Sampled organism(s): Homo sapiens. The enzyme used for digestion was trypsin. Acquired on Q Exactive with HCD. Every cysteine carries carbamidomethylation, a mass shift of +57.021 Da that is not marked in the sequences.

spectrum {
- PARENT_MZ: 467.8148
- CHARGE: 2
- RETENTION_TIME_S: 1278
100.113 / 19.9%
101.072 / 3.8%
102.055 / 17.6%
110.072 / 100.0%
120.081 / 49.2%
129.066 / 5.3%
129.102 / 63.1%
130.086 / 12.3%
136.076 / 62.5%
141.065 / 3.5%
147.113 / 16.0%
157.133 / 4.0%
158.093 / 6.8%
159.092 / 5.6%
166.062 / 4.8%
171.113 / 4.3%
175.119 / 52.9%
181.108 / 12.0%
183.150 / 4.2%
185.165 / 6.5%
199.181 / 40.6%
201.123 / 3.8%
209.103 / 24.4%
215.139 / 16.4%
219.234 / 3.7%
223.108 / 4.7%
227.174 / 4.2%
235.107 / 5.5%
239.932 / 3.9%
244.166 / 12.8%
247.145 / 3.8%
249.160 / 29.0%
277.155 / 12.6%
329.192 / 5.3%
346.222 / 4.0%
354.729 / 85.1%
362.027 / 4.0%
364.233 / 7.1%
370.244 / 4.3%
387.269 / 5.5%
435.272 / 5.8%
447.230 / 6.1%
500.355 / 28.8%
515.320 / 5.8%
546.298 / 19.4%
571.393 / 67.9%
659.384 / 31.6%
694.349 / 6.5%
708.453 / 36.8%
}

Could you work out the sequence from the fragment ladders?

The precursor ion (m/z 467.8148, charge 2+) has a neutral mass of 933.615 Da.

y ions, from the C-terminus, starting at water plus a proton (19.018):
y1 175.119: +156.101 = R
y3 387.269: +212.150 = a gap (could be L/I + V, in either order)
y4 500.355: +113.086 = L/I
y5 571.393: +71.038 = A
y6 708.453: +137.060 = H
MH+ - last y ion: 226.17 = tentatively L/I + L/I

b ions read from the N-terminal end; the starting point is a proton (1.007):
b2 227.174: +226.167 = tentatively L/I + L/I
b3 364.233: +137.059 = H
b4 435.272: +71.039 = A

Result: <226.167>HAL<212.150>R, incomplete where a mass is shown. L is written for L/I.

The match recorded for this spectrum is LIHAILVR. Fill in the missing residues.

226.167 Da is LI, whose residues add up to 226.168.
212.150 Da is LV, whose residues add up to 212.152.
Whole peptide: calculated 933.612 Da, measured 933.615.

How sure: confident
Peak assignments:
110.072 → immonium H
158.093 → y1-NH3
175.119 → y1
181.108 → int(HA-CO)
199.181 → a2
209.103 → int(HA)
227.174 → b2
346.222 → b3-H2O
354.729 → y6++
364.233 → b3
370.244 → y3-NH3
387.269 → y3
435.272 → b4
500.355 → y4
571.393 → y5
708.453 → y6